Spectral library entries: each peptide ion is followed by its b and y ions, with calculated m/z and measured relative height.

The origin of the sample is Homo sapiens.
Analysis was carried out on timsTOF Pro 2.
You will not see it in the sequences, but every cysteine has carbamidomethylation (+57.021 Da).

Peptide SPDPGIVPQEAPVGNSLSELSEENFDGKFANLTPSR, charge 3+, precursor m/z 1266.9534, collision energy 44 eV
[397.172,78] [b4] / [460.251,47] [y4] / [567.277,77] [b6] / [573.336,34] [y5] / [666.346,100] [b7]
[758.416,91] [y7] / [905.484,10] [y8] / [1020.500,51] [b10] / [1287.658,41] [b13] / [1567.257,43] [y29^2]

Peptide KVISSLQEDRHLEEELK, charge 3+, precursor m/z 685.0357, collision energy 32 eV
[228.171,10] [b2] / [260.197,15] [y2] / [341.255,6] [b3] / [389.239,14] [y3] / [428.287,14] [b4]
[515.319,9] [b5] / [518.282,15] [y4] / [527.288,8] [y8^2] / [578.820,7] [b10^2] / [584.801,33] [y9^2]
[628.403,9] [b6] / [647.325,18] [y5] / [647.349,10] [b11^2] / [649.323,7] [y10^2] / [703.891,10] [b12^2]
[713.352,16] [y11^2] / [760.409,16] [y6] / [768.412,10] [b13^2] / [769.894,11] [y12^2] / [813.410,9] [y13^2]
[832.934,18] [b14^2] / [856.926,29] [y14^2] / [885.504,4] [b8] / [897.455,25] [b15^2] / [897.468,28] [y7]
[913.468,100] [y15^2] / [953.997,28] [b16^2] / [963.002,61] [y16^2] / [1000.531,7] [b9] / [1053.569,15] [y8]
[1168.596,7] [y9] / [1297.638,9] [y10] / [1538.781,6] [y12]

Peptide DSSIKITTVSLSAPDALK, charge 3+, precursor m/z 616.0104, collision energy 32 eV
[290.098,6] [b3] / [307.679,32] [y6^2] / [331.234,25] [y3] / [403.182,9] [b4] / [446.261,19] [y4]
[516.782,19] [b10^2] / [531.277,21] [b5] / [543.314,81] [y5] / [614.351,28] [y6] / [616.840,25] [b12^2]
[644.361,35] [b6] / [652.359,33] [b13^2] / [701.383,100] [y7] / [745.409,54] [b7] / [814.467,29] [y8]
[846.457,51] [b8] / [850.459,7] [b17^2] / [901.499,38] [y9] / [945.525,19] [b9] / [1000.567,13] [y10]
[1032.557,7] [b10] / [1101.615,16] [y11] / [1202.663,17] [y12]

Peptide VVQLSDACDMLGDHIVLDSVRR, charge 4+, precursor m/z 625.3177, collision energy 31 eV
[547.825,61] [y9^2] / [632.347,89] [y5] / [633.849,57] [y11^2] / [813.425,100] [y14^2] / [844.500,72] [y7]
[988.440,28] [b9]

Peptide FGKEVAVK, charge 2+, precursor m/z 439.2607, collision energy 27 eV
[246.181,20] [y2] / [317.218,21] [y3] / [416.287,47] [y4] / [462.235,21] [b4] / [545.329,100] [y5]
[561.303,52] [b5] / [632.340,65] [b6] / [673.424,73] [y6] / [730.446,84] [y7] / [731.409,24] [b7]

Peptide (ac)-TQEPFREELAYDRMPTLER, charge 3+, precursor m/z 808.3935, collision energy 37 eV
[304.162,37] [y2] / [451.747,77] [y7^2] / [615.346,42] [y5] / [622.301,51] [b10^2] / [626.311,60] [y10^2]
[682.853,42] [y11^2] / [746.387,30] [y6] / [811.896,61] [y13^2] / [904.917,68] [b14^2] / [1003.967,42] [b16^2]
[1059.474,24] [b8] / [1060.510,35] [b17^2] / [1125.031,100] [b18^2] / [1172.558,27] [b9] / [1243.595,25] [b10]
[1406.659,20] [b11]

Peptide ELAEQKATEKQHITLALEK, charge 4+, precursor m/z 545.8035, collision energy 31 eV
[276.155,48] [y2] / [314.171,70] [b3] / [389.239,88] [y3] / [443.214,39] [b4] / [460.277,57] [y4]
[462.779,92] [y8^2] / [573.361,51] [y5] / [590.856,19] [y10^2] / [628.828,62] [b11^2] / [655.377,100] [y11^2]
[674.408,69] [y6] / [697.357,55] [b12^2] / [705.901,49] [y12^2] / [741.420,55] [y13^2] / [770.404,35] [b7]
[787.492,86] [y7] / [805.467,30] [y14^2] / [924.551,9] [y8] / [969.536,57] [y17^2] / [1017.547,45] [b18^2]
[1052.610,20] [y9] / [1128.589,17] [b10] / [1180.705,50] [y10] / [1309.747,49] [y11]

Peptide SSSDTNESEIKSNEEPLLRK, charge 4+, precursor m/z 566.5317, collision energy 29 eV
[313.721,56] [y5^2] / [416.298,28] [y3] / [529.382,30] [y4] / [607.349,100] [y10^2] / [626.435,53] [y5]
[663.891,40] [y11^2] / [755.477,17] [y6] / [836.449,58] [y14^2] / [884.520,5] [y7] / [893.471,43] [y15^2]
[943.995,37] [y16^2] / [1001.508,47] [y17^2] / [1085.595,25] [y9]

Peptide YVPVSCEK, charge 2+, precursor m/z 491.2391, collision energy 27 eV
[436.186,23] [y3] / [523.218,27] [y4] / [622.286,35] [y5] / [719.339,100] [y6] / [818.408,16] [y7]

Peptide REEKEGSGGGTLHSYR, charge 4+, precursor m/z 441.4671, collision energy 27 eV
[281.640,57] [y4^2] / [286.151,11] [b2] / [336.669,35] [b5^2] / [338.182,15] [y2] / [365.180,2] [b6^2]
[415.194,31] [b3] / [425.214,100] [y3] / [437.207,15] [b8^2] / [445.728,30] [y8^2] / [474.238,28] [y9^2]
[543.289,16] [b4] / [546.265,29] [y11^2] / [562.273,53] [y4] / [601.294,25] [b12^2] / [672.331,3] [b5]
[675.357,15] [y5] / [729.353,25] [b6] / [739.355,8] [y14^2] / [776.405,12] [y6] / [816.385,10] [b7]
[833.426,9] [y7] / [890.448,2] [y8] / [930.428,13] [b9] / [947.469,12] [y9] / [987.449,5] [b10]
[1091.523,14] [y11]

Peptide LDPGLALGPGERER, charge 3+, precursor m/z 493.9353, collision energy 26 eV
[400.704,52] [y7^2] / [457.246,46] [y8^2] / [460.263,91] [y3] / [492.765,95] [y9^2] / [496.277,61] [b5]
[549.307,52] [y10^2] / [577.817,94] [y11^2] / [626.344,100] [y12^2] / [683.857,45] [y13^2] / [743.379,44] [y6]
[913.485,14] [y8] / [984.522,23] [y9]

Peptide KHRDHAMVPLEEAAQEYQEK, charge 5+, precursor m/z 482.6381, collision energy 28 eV
[276.155,22] [y2] / [373.196,74] [b6^2] / [404.214,17] [y3] / [438.716,89] [b7^2] / [488.251,99] [b8^2]
[536.777,60] [b9^2] / [537.289,100] [b4] / [567.277,72] [y4] / [593.319,35] [b10^2] / [657.840,30] [b11^2]
[674.348,18] [b5] / [696.320,71] [y5] / [722.362,55] [b12^2] / [745.385,23] [b6] / [757.880,39] [b13^2]
[824.378,40] [y6] / [876.426,33] [b7] / [895.416,24] [y7] / [966.453,23] [y8] / [975.494,22] [b8]
[1067.510,16] [b18^2] / [1095.495,20] [y9] / [1224.538,29] [y10] / [1314.674,8] [b11]

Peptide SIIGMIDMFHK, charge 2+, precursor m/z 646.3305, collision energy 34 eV
[284.172,92] [y2] / [314.207,42] [b3] / [371.229,27] [b4] / [431.240,39] [y3] / [562.281,76] [y4]
[677.308,100] [y5] / [730.380,23] [b7] / [790.392,80] [y6] / [861.421,6] [b8] / [921.432,73] [y7]
[978.454,91] [y8] / [1008.489,27] [b9] / [1091.538,73] [y9] / [1145.548,33] [b10] / [1204.622,6] [y10]

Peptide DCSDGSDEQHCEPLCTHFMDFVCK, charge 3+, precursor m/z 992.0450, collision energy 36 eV
[276.065,57] [b2] / [307.143,51] [y2] / [406.212,39] [y3] / [478.124,49] [b4] / [535.145,17] [b5]
[553.280,63] [y4] / [672.780,48] [y10^2] / [710.722,58] [b12^2] / [737.204,46] [b7] / [777.849,39] [y12^2]
[815.791,83] [b14^2] / [922.385,52] [y14^2] / [946.416,30] [y7] / [990.915,7] [y15^2] / [994.305,39] [b9]
[1014.859,44] [b17^2] / [1088.394,100] [b18^2] / [1153.914,63] [b19^2] / [1176.979,53] [y18^2] / [1211.427,75] [b20^2]
[1249.006,35] [y20^2] / [1284.962,57] [b21^2] / [1334.496,39] [b22^2] / [1350.035,41] [y22^2] / [1420.438,14] [b12]
[1554.690,8] [y12]